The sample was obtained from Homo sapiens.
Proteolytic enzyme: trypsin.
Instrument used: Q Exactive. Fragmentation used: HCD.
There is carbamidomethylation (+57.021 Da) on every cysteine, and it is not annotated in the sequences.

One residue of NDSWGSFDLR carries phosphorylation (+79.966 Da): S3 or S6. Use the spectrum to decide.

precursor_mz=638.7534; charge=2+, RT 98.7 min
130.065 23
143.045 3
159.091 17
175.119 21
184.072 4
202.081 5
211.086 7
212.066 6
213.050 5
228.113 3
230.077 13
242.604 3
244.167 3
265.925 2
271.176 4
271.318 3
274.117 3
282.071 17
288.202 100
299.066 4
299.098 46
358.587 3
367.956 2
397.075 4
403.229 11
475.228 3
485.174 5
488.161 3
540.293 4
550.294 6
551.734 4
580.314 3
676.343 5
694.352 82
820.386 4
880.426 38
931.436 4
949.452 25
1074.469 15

The modification lies on S3, hence NDS(+79.97)WGSFDLR. The evidence from b3 at 397.075, y6 at 694.352 and y7 at 880.426 fits S3 and not S6.

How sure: 0.99
Annotated peaks:
mz,ion
159.091,imm W
175.119,y1
202.081,a2
212.066,b2-H2O
213.050,b2-NH3
230.077,b2
271.176,y2-NH3
288.202,y2
299.098,b3-H3PO4
397.075,b3
403.229,y3
475.228,y8-H3PO4²⁺
485.174,b4-H3PO4
550.294,y4
676.343,y6-H2O
694.352,y6
880.426,y7
949.452,y8-H3PO4